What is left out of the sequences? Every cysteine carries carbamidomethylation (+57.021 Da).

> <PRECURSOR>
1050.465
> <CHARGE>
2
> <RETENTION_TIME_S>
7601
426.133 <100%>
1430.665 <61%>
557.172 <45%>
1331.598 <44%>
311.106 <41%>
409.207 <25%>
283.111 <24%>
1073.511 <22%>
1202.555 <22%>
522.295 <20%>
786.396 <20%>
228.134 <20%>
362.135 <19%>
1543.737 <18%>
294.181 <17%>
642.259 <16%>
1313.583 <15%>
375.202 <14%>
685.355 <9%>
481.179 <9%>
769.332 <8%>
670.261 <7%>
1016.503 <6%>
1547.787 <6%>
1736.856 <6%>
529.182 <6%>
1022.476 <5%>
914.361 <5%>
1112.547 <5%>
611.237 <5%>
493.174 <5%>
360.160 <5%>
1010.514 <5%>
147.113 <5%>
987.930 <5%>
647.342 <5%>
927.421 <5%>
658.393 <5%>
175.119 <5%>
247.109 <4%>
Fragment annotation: 147.113 = y1+, 247.109 = b2-CH4SO+, 283.111 = a2+, 294.181 = y2+, 311.106 = b2+, 360.160 = DMI internal, 362.135 = b3-CH4SO+, 409.207 = y3+, 426.133 = b3+, 493.174 = b4-CH4SO+, 522.295 = y4+, 529.182 = a4+, 557.172 = b4+, 642.259 = a5+, 670.261 = b5+, 685.355 = y5+, 769.332 = b6+, 786.396 = y6+, 1016.503 = y8+, 1073.511 = y9+, 1202.555 = y10+, 1313.583 = y11-H2O+, 1331.598 = y11+, 1430.665 = y12+, 1543.737 = y13+
Top hit: M[Oxidation]YDMIVEEGTETYLDFK
Confidence in the match: low, 50%
Runners-up: M[Oxidation]YDMIVEEGTETYIDFK (low, 50%)
Mass alone cannot separate the I and L versions.
Neutral mass: 2098.915 Da

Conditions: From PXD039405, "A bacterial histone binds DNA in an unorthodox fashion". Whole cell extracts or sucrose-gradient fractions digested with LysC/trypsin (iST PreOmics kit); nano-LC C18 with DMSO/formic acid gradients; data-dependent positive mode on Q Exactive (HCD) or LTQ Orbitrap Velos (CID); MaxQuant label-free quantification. Sample conditions: organism: Bdellovibrio bacteriovorus; material: cells; extract: whole cell extract; method: Q Exactive, HCD, 120 min gradient. The enzyme used for digestion was trypsin. Acquired with HCD fragmentation.